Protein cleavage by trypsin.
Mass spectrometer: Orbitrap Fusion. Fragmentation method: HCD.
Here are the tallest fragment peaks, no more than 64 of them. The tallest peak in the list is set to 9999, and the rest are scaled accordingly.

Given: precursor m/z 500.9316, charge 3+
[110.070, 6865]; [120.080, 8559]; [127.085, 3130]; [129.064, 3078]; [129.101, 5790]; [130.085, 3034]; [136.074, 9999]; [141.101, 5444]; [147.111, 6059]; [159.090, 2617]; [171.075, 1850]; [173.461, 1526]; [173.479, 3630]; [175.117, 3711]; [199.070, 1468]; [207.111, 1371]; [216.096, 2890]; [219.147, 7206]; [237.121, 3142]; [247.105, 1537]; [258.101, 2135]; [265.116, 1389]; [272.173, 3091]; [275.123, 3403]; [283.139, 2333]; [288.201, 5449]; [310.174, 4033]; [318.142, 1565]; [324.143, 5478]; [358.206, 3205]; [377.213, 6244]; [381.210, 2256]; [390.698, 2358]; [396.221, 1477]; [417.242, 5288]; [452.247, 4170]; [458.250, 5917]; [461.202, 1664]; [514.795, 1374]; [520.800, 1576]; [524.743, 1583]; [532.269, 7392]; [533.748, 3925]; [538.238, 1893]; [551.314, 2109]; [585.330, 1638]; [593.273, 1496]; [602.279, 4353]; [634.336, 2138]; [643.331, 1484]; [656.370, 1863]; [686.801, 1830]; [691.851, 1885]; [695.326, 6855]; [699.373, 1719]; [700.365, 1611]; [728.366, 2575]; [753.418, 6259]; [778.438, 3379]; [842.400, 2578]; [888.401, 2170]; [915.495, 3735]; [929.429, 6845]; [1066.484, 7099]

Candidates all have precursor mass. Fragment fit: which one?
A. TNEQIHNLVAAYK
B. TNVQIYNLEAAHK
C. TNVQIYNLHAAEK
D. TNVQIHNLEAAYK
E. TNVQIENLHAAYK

A, that is, TNEQIHNLVAAYK. The matched b and y ions number 11 for A, 3 for B, 3 for C, 6 for D and 6 for E.

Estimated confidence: 0.99
Fragment ions: Imm-H at 110.070 | y1-18 at 129.101 | y1-17 at 130.085 | Imm-Y at 136.074 | y1 at 147.111 | b2-17 at 199.070 | b2 at 216.096 | y2 at 310.174 | y3 at 381.210 | y4 at 452.247 | y8(2+) at 458.250 | y9(2+) at 514.795 | y5 at 551.314 | y11-18(2+) at 634.336 | y12-17(2+) at 691.851 | y12(2+) at 700.365 | y7 at 778.438 | y8 at 915.495